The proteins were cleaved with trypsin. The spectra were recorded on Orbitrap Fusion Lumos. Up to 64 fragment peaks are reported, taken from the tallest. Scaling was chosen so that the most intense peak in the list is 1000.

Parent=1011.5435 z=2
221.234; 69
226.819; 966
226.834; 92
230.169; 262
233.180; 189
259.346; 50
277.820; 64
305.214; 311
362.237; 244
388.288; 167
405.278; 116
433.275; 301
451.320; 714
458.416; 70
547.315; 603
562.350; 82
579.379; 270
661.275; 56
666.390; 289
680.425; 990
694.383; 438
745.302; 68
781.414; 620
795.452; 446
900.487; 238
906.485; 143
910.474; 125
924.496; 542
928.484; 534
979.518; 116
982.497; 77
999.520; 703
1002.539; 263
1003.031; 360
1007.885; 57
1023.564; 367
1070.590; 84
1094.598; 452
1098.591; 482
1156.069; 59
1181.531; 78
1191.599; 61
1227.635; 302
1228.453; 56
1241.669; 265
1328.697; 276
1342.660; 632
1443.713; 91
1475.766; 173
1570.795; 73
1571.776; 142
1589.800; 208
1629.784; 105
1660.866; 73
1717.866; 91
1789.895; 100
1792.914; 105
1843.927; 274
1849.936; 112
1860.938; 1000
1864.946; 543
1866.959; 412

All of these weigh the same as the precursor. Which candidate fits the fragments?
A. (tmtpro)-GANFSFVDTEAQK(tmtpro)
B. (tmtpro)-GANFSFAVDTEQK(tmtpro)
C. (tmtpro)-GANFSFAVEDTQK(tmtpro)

Answer C: (tmtpro)-GANFSFAVEDTQK(tmtpro). Looking at matched b and y ions, we get 16 for A, 20 for B and 24 for C.

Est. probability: 99%
Peak labels: 305.214: intact tag, 362.237: b1, 405.278: a2, 433.275: b2, 451.320: y1, 547.315: b3, 562.350: y2-NH3, 579.379: y2, 666.390: a4, 680.425: y3, 694.383: b4, 781.414: b5, 795.452: y4, 900.487: a6, 906.485: y5-H2O, 910.474: b6-H2O, 924.496: y5, 928.484: b6, 982.497: b7-NH3, 999.520: b7, 1002.539: precursor-H2O++, 1003.031: precursor-NH3++, 1023.564: y6, 1070.590: a8, 1094.598: y7, 1098.591: b8, 1227.635: b9, 1241.669: y8, 1328.697: y9, 1342.660: b10, 1443.713: b11, 1475.766: y10, 1571.776: b12, 1589.800: y11, 1660.866: y12